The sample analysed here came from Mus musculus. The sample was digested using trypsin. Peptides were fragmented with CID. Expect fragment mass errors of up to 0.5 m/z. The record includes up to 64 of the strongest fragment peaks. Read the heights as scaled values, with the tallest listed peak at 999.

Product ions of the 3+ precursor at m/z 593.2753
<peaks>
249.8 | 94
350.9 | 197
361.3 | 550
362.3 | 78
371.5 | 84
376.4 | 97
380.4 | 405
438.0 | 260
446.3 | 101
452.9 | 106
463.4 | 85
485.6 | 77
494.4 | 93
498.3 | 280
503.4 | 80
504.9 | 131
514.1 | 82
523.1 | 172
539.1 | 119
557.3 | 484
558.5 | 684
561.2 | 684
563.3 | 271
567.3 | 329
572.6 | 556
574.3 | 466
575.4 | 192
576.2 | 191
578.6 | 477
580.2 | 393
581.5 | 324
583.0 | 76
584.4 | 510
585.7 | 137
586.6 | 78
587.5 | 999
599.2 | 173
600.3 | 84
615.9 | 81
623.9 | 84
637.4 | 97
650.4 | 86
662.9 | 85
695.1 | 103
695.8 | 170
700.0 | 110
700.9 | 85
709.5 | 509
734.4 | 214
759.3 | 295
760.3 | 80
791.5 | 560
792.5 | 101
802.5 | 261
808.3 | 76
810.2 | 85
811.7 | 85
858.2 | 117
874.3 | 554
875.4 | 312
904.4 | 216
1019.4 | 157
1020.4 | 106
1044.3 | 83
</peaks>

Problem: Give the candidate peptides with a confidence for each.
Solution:
* [TMT6plex]-WSAC[Carbamidomethyl]GLDC[Carbamidomethyl]THWR: 0.99

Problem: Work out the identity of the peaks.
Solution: 361.3 (y2), 498.3 (y3), 249.8 (y3²⁺), 599.2 (y4), 759.3 (y5), 380.4 (y5²⁺), 874.3 (y6), 438.0 (y6²⁺), 494.4 (y7²⁺), 1044.3 (y8), 523.1 (y8²⁺), 503.4 (b2), 574.3 (b3), 734.4 (b4), 791.5 (b5), 904.4 (b6), 452.9 (b6²⁺), 1019.4 (b7), 709.5 (b10²⁺), 802.5 (b11²⁺), 581.5 (b8-H2O²⁺), 587.5 (precursor-H2O³⁺), 362.3 (y2 M+1), 575.4 (b3 M+1), 600.3 (y4 M+1), 760.3 (y5 M+1), 792.5 (b5 M+1), 875.4 (y6 M+1), 1020.4 (b7 M+1)

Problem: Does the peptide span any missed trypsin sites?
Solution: Count: 0.